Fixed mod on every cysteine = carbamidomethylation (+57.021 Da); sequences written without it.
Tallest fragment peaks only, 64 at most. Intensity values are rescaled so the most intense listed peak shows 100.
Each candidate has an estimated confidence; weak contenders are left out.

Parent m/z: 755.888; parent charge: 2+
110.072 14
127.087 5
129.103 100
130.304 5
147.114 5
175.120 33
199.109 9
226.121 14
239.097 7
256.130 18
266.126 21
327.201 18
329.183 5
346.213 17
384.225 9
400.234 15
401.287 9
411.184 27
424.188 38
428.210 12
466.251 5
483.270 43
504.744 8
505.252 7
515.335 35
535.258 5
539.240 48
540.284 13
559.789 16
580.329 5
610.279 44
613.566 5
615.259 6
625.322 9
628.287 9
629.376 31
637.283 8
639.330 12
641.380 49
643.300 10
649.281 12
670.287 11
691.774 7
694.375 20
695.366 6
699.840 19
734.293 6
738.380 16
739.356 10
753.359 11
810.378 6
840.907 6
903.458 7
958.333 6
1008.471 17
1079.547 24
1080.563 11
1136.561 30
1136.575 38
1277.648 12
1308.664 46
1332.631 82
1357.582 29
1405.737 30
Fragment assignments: nothing assigned
Proposed peptide: none found

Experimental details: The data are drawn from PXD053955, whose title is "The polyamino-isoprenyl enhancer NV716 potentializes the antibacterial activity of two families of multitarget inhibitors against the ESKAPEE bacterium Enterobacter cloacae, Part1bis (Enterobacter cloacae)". organism=Enterobacter cloacae. Experimental condition: strain: ATCC 23355; material: cell lysate; extract: streptavidin enrichment of click-labelled proteins. Cleaved with trypsin. What were the spectra measured on? Q Exactive Plus. Processing: isotope clusters collapsed and converted to charge 1; other peaks left as measured.